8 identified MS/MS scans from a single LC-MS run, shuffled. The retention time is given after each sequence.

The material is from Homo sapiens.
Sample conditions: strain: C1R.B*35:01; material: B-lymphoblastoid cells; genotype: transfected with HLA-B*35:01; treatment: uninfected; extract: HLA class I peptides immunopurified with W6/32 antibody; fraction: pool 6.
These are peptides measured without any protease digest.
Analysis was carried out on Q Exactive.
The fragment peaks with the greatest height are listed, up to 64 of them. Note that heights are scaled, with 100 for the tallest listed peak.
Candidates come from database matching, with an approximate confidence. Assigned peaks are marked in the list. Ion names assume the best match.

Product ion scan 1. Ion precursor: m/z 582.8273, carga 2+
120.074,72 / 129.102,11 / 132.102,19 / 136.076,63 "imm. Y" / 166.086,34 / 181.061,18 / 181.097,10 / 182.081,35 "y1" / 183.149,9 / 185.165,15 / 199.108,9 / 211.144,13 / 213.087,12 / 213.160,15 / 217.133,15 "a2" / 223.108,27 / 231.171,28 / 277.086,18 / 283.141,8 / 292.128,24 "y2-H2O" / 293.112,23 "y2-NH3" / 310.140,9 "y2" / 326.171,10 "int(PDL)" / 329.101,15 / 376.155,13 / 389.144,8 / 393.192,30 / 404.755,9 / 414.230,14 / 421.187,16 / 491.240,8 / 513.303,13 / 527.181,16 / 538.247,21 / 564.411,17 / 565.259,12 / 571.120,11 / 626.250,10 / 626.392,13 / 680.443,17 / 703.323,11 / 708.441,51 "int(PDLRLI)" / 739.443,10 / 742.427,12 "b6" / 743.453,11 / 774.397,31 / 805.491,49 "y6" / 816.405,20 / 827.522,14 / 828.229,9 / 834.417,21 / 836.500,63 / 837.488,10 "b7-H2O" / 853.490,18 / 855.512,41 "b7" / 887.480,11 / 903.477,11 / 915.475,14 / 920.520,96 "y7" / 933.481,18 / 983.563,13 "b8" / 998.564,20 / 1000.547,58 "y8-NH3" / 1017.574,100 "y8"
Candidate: FPDLRLIQY
How sure: confident, 99%
Runners-up: none
tR = 68.1 min

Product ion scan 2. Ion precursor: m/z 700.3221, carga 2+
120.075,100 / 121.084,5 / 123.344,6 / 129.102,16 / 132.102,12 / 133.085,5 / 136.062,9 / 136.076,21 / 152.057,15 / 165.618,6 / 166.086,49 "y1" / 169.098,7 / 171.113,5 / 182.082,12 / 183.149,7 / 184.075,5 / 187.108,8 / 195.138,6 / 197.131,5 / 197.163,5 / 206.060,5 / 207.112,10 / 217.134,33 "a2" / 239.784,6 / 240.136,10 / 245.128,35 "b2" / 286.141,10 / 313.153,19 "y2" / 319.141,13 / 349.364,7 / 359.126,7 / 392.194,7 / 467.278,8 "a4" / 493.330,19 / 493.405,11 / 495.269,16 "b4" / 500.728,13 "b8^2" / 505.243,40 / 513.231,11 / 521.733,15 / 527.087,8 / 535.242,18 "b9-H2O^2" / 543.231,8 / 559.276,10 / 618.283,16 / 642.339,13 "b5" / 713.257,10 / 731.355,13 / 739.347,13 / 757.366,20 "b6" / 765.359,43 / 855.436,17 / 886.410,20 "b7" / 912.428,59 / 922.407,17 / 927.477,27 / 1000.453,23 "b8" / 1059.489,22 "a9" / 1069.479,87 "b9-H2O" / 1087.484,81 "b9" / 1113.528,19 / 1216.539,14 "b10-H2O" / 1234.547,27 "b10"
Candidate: FPLHFDENSFF
How sure: confident, 99%
Runners-up: none
tR = 73.8 min

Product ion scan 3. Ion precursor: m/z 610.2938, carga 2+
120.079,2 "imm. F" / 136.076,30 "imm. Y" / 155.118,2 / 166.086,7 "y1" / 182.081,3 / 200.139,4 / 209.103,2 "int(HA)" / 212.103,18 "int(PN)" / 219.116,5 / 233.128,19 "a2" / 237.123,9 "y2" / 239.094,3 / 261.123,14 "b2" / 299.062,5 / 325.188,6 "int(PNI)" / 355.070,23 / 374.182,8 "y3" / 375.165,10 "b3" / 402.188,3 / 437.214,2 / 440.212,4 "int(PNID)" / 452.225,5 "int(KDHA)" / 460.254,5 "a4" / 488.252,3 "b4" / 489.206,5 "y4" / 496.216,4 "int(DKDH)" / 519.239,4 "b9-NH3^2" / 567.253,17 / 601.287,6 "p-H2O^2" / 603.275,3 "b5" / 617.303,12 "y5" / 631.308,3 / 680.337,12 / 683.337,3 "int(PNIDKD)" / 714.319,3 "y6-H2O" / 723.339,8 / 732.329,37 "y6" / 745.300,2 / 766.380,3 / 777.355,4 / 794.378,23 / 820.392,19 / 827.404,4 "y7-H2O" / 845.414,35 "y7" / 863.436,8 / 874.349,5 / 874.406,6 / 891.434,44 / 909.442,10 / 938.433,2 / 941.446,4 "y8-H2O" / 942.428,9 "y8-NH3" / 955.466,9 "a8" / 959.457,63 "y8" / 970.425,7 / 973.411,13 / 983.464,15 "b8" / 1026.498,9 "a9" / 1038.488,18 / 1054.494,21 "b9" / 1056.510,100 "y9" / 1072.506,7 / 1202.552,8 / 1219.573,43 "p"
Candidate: YPNIDKDHAF
How sure: confident, 99%
Runners-up: none
tR = 36.0 min

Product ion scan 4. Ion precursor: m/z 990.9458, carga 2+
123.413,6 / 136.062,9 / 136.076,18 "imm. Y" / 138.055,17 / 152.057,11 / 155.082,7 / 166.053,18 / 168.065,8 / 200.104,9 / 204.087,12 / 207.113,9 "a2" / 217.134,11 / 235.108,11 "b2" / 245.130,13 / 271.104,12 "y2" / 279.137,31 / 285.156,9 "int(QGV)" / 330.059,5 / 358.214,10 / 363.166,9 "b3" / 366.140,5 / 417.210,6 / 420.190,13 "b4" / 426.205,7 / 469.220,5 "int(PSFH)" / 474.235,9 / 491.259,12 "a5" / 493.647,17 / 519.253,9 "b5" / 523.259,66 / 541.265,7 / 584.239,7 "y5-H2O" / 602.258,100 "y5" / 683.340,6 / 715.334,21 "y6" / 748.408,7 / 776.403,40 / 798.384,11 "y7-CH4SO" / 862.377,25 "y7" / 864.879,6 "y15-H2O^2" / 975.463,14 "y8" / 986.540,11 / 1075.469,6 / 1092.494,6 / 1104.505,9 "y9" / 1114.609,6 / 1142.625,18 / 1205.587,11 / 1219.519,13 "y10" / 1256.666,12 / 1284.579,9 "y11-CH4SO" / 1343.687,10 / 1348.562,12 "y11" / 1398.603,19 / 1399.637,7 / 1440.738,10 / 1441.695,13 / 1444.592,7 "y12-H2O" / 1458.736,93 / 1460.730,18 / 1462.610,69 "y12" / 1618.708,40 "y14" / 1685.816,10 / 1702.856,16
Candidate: YAQGVNEDEIM[Oxidation]LPSFHD
How sure: confident, 99%
Runners-up: none
tR = 60.8 min

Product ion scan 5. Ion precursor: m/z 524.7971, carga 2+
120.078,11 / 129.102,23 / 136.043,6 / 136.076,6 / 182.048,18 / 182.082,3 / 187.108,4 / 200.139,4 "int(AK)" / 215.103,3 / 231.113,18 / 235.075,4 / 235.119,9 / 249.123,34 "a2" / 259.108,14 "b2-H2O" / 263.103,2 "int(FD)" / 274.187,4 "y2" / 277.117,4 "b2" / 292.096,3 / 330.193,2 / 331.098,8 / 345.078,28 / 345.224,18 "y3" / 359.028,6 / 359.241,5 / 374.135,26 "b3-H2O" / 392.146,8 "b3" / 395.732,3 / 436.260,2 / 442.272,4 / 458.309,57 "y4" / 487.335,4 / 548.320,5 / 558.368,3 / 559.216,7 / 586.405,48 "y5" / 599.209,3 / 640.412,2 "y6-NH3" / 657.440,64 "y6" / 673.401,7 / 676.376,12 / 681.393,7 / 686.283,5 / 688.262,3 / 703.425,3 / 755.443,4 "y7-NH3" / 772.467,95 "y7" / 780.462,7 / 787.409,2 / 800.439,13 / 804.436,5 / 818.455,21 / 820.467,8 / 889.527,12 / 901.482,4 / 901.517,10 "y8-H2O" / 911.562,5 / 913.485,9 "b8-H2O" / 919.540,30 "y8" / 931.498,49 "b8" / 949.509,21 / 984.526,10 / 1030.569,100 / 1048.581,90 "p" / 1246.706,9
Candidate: EFDAKLARV
How sure: confident, 99%
Runners-up: none
tR = 35.0 min

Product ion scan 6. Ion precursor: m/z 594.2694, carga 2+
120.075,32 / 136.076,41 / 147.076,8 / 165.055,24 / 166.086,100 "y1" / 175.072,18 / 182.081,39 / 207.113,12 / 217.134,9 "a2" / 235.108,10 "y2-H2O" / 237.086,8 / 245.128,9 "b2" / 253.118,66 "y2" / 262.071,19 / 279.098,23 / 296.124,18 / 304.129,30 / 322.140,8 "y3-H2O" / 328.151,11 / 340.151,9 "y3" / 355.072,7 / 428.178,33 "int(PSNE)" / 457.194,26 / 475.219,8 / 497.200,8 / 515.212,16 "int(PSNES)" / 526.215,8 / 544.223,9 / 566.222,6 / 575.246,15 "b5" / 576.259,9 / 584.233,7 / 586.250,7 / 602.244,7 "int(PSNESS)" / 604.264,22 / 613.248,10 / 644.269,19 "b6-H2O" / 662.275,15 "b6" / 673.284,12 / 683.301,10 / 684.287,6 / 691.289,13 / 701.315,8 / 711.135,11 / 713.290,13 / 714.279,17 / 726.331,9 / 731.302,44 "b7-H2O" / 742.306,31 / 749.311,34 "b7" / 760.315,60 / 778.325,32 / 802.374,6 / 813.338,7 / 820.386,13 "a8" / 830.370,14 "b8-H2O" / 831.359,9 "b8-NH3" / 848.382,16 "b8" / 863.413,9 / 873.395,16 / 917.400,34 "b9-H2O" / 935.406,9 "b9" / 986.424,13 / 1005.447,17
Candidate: FPSNESSVSSF
How sure: confident, 98%
Runners-up: none
Probable second peptide in the scan: FPTEESSINY, 2+, precursor 593.77. Ions: y1 = 182.081 | y2 = 296.124 | b4 = 475.219 | b5 = 604.264 | b6 = 691.289 | b7 = 778.325 | b9 = 1005.447
tR = 51.2 min

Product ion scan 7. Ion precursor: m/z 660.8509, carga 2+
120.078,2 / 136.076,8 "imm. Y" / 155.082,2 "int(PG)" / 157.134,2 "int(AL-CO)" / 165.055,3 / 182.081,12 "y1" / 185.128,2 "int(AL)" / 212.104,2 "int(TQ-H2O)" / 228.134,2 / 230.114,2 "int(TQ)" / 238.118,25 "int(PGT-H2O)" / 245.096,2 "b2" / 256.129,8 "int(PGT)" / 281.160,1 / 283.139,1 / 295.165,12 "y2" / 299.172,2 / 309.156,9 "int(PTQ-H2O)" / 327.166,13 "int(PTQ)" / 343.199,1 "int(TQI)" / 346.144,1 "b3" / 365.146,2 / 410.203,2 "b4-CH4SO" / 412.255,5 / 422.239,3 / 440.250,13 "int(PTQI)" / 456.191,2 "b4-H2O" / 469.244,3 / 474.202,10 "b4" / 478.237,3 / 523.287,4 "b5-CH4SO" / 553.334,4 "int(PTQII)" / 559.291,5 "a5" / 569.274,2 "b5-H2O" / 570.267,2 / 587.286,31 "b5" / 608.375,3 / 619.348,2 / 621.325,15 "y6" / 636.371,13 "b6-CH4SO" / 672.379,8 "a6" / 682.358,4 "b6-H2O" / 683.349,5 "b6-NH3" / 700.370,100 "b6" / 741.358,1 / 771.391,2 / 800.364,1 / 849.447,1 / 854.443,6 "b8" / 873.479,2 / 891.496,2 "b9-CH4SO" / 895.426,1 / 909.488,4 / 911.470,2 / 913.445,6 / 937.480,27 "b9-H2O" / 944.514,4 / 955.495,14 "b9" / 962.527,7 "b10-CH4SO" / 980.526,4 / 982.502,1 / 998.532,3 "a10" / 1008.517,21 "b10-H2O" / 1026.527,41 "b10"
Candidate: M[Oxidation]PTQIIPGTALY
How sure: confident, 99%
Runners-up: none
tR = 64.8 min

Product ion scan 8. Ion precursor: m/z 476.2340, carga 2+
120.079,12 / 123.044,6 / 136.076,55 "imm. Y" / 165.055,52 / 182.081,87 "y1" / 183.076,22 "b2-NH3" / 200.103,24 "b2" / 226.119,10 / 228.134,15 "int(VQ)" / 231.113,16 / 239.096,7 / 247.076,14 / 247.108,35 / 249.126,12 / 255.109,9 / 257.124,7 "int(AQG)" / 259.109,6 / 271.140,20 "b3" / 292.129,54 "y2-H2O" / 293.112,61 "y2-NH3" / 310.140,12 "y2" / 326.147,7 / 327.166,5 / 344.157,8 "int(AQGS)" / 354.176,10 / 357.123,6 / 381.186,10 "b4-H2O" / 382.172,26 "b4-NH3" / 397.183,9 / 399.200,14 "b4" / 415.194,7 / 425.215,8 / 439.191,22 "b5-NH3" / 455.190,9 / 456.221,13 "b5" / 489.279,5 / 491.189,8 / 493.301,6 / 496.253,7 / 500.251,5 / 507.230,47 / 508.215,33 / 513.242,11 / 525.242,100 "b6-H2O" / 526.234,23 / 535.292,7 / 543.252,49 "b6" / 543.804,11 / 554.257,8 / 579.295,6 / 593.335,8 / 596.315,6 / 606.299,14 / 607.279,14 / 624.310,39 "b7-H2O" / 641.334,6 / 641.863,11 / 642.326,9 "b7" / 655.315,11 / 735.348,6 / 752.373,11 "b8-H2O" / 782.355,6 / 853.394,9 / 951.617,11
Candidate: QAAQGSVQY
How sure: confident, 99%
Runners-up: none
tR = 29.3 min